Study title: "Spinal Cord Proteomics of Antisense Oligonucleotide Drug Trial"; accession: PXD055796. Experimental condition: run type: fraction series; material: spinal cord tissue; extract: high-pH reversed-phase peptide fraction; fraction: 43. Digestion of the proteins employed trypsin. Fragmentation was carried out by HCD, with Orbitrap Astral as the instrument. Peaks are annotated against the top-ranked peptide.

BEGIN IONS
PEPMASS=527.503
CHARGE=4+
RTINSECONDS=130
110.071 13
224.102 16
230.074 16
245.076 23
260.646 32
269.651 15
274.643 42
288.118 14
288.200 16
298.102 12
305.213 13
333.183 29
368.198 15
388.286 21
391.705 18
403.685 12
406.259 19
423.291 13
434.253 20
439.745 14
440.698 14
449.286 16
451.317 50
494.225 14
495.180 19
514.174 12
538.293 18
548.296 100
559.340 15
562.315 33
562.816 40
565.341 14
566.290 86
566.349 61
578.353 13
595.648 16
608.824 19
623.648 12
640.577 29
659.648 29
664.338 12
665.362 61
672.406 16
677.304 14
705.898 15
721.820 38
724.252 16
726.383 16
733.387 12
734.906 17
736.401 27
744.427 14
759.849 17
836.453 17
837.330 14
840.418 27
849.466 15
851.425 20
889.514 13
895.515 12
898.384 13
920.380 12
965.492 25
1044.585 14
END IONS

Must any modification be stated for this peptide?
Yes, it has a TMTpro tag on the N-terminus, carbamidomethylation on C2, carbamidomethylation on C11 and a TMTpro tag on K13.

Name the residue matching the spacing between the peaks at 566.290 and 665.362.
Gap: 99.072 | Match: valine (V) | Residue mass: 99.068

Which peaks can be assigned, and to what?
288.118 internal-ESA; 305.213 cleaved tag; 406.259 b1; 451.317 y1; 538.293 a2; 566.290 b2; 566.349 y2; 665.362 b3; 677.304 y9-18^2+; 721.820 y10^2+; 726.383 y3; 736.401 b4; 840.418 y4; 851.425 b5

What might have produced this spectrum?
[+304.2071]-TC[+57.0215]VADESAENC[+57.0215]DK[+304.2071]
Conf.: almost certain
Other possibilities: none in contention